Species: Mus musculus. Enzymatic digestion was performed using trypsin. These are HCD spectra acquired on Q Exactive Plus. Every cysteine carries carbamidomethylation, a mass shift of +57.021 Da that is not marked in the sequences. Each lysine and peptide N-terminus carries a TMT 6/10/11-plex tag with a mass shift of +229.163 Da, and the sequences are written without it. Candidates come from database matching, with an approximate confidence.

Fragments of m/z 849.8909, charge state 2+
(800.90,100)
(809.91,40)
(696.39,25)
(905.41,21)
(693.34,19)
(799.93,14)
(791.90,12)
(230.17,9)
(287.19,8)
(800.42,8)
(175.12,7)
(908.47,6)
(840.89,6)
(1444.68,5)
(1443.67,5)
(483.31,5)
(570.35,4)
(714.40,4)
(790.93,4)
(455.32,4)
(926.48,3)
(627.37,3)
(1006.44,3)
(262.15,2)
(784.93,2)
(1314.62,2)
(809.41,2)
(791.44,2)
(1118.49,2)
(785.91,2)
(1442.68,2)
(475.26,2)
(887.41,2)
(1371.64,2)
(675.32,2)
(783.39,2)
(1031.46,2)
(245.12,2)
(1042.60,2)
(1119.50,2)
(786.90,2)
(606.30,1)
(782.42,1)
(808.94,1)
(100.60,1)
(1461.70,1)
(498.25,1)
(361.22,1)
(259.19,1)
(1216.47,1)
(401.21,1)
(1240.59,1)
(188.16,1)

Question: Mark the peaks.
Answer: y1+ 175.12; y2+ 262.15; y3+ 361.22; y4+ 475.26; y5+ 606.30; y6+ 693.34; y8+ 905.41; y11+ 1216.47; b1+ 287.19; b3+ 483.31; b4+ 570.35; b5+ 627.37; b8+ 1006.44; y2-NH3+ 245.12; y6-H2O+ 675.32; y8-H2O+ 887.41; y10-H3PO4+ 1031.46; y11-H3PO4+ 1118.49; y13-H3PO4+ 1314.62; b6-H3PO4+ 696.39; b8-H3PO4+ 908.47; b11-H3PO4+ 1240.59; a1+ 259.19; a3+ 455.32; parent-H3PO4++ 800.90; parent-H2O++ 840.89; cleaved tag 230.17

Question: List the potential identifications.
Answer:
  GPVSGS[Phospho]PDSMNVSR | 99%

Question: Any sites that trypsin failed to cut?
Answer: It has none.